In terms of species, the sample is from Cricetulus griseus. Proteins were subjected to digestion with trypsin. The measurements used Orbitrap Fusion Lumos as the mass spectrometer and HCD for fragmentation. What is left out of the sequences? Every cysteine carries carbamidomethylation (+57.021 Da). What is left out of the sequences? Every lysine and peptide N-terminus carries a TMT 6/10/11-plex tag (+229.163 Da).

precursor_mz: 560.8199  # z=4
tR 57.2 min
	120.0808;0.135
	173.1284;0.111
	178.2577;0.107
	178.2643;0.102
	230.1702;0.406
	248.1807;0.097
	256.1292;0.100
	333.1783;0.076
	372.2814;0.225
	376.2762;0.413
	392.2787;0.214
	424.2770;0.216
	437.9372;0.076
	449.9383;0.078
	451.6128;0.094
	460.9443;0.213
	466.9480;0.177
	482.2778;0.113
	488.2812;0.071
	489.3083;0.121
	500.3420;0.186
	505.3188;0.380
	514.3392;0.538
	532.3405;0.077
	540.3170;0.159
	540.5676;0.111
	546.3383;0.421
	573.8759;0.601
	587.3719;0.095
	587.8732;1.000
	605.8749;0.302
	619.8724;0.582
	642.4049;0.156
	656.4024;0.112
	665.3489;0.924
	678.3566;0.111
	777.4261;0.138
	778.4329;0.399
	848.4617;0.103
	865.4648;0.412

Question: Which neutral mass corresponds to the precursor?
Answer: 2239.250 Da, from (m/z − 1.00728) × 4.

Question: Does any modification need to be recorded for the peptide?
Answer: Yes, it has oxidation on M1.

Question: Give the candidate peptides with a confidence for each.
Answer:
  M(+15.99)IKPFFHSLCEK (0.99)

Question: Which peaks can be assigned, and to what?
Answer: immonium F 120.08; intact tag 230.17; y3++ 333.18; y1 376.28; b3++ 424.28; b8+++ 488.28; y2 505.32; b5++ 546.34; b6++ 619.87; y3 665.35; y4 778.43; y5 865.46